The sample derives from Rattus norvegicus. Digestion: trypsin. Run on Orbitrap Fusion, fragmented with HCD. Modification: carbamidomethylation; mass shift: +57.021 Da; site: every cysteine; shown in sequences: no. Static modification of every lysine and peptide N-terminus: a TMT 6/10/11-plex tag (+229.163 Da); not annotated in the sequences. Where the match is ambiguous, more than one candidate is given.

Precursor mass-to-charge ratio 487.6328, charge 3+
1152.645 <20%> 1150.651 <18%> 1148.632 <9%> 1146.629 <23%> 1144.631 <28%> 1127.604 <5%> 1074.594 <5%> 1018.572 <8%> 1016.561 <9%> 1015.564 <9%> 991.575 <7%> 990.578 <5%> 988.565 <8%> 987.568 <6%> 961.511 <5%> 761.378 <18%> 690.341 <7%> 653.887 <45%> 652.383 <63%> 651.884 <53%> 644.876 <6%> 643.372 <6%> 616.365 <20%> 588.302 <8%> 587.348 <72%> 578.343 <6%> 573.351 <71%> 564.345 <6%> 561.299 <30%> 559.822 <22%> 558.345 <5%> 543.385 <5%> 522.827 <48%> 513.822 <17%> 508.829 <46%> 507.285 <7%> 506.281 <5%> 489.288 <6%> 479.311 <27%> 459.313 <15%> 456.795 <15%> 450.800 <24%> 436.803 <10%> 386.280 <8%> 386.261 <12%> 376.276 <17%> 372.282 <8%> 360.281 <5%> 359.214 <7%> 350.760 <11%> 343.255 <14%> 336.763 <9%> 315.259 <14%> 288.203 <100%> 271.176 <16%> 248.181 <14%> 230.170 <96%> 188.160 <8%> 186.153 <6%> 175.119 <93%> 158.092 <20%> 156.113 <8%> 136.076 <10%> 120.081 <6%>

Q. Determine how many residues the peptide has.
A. 9 residues.

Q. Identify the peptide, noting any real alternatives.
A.
1) LKAEGSEIR: 99%

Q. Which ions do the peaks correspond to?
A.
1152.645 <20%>[none] 1150.651 <18%>[none] 1148.632 <9%>[none] 1146.629 <23%>[none] 1144.631 <28%>[none] 1127.604 <5%>[none] 1074.594 <5%>[none] 1018.572 <8%>[none] 1016.561 <9%>[none] 1015.564 <9%>[none] 991.575 <7%>[none] 990.578 <5%>[none] 988.565 <8%>[none] 987.568 <6%>[none] 961.511 <5%>[none] 761.378 <18%>[y7+] 690.341 <7%>[y6+] 653.887 <45%>[none] 652.383 <63%>[none] 651.884 <53%>[none] 644.876 <6%>[none] 643.372 <6%>[none] 616.365 <20%>[none] 588.302 <8%>[none] 587.348 <72%>[b7++] 578.343 <6%>[b7-H2O++] 573.351 <71%>[none] 564.345 <6%>[none] 561.299 <30%>[y5+] 559.822 <22%>[y8++] 558.345 <5%>[int KAE] 543.385 <5%>[none] 522.827 <48%>[b6++] 513.822 <17%>[b6-H2O++] 508.829 <46%>[none] 507.285 <7%>[none] 506.281 <5%>[none] 489.288 <6%>[none] 479.311 <27%>[b5++] 459.313 <15%>[none] 456.795 <15%>[none] 450.800 <24%>[b4++] 436.803 <10%>[none] 386.280 <8%>[b3++] 386.261 <12%>[none] 376.276 <17%>[none] 372.282 <8%>[none] 360.281 <5%>[none] 359.214 <7%>[none] 350.760 <11%>[b2++] 343.255 <14%>[b1+] 336.763 <9%>[none] 315.259 <14%>[a1+] 288.203 <100%>[y2+] 271.176 <16%>[y2-NH3+] 248.181 <14%>[none] 230.170 <96%>[tag ion] 188.160 <8%>[none] 186.153 <6%>[none] 175.119 <93%>[y1+] 158.092 <20%>[y1-NH3+] 156.113 <8%>[none] 136.076 <10%>[none] 120.081 <6%>[none]

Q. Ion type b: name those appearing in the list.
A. b1, b2, b3, b4, b5, b6 and b7.